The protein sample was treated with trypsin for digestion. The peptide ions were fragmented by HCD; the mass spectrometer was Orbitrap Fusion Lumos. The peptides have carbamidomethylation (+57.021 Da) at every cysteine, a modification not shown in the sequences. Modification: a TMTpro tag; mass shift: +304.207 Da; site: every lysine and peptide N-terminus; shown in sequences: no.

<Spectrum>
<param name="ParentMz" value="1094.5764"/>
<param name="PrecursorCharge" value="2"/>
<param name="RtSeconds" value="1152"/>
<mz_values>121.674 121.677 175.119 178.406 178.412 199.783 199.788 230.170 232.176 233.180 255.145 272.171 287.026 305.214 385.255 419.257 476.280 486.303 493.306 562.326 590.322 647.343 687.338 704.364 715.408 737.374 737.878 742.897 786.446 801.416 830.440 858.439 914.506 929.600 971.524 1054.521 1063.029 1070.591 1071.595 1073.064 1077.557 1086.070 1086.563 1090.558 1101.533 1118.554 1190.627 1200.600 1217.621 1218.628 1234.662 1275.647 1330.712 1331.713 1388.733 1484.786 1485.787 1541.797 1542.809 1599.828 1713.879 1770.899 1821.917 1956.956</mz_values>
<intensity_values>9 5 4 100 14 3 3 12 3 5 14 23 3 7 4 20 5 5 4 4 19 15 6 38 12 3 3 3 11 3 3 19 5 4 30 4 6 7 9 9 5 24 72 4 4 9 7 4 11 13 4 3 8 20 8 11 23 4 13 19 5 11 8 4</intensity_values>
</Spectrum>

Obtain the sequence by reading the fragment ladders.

Precursor m/z = 1094.5764, charge = 2+, neutral mass = 2187.138 Da.

The y-ion series, read from the C-terminus, with a start of 19.018 (water plus a proton):
y1 175.119: +156.101 = R
y2 272.171: +97.052 = P
y3 385.255: +113.084 = L/I
y4 486.303: +101.048 = T
y 715.408: +229.105 = a gap that may be Q + T (this step gives no order)
y 786.446: +71.038 = A
y 914.506: +128.060 = Q
y 971.524: +57.018 = G
y 1070.591: +99.067 = V
y 1330.712: +260.121 = a gap that may be L/I + M(+15.99), or P + Y (this step gives no order)
y 1484.786: +154.074 = a gap that may be G + P (this step gives no order)
y 1541.797: +57.011 = G
Subtract the last y ion from the whole peptide (MH+): 646.35 = residues not identified by this step

Beginning at a proton (1.007), read the b ions from the N-terminus:
b1 419.257: +418.250 = N with the terminal +304.21
b2 476.280: +57.023 = G
b3 590.322: +114.042 = N
b4 647.343: +57.021 = G
b5 704.364: +57.021 = G
b6 801.416: +97.052 = P
b7 858.439: +57.023 = G
b9 1118.554: +260.115 = a gap that may be L/I + M(+15.99), or P + Y (this step gives no order)
b10 1217.621: +99.067 = V

These singly charged ions give only part of the sequence: NGNGGPG<gap 260.115>VGQA<gap 229.105>TLPR. Leu and Ile weigh the same, so both are written L.

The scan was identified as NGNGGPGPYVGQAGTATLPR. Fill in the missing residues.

Gap 260.115 -> PY (260.116)
Gap 229.105 -> GTA (229.106)
The whole peptide comes to 2187.136 Da, against 2187.138 measured.

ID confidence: almost certain, 99%
Annotated peaks: y(1) = 175.119 | y(2)-NH3 = 255.145 | y(2) = 272.171 | whole tag = 305.214 | y(3) = 385.255 | b(1) = 419.257 | b(2) = 476.280 | y(4) = 486.303 | a(3) = 562.326 | b(3) = 590.322 | b(4) = 647.343 | b(5)-NH3 = 687.338 | b(5) = 704.364 | y(7) = 715.408 | y(15)^2 = 742.897 | y(8) = 786.446 | b(6) = 801.416 | a(7) = 830.440 | b(7) = 858.439 | y(9) = 914.506 | y(10) = 971.524 | y(11) = 1070.591 | y(11)+i = 1071.595 | parent-NH3^2 = 1086.070 | a(9) = 1090.558 | b(9)-NH3 = 1101.533 | b(9) = 1118.554 | b(10)-NH3 = 1200.600 | b(10) = 1217.621 | b(10)+i = 1218.628 | y(13) = 1330.712 | y(15) = 1484.786 | y(16) = 1541.797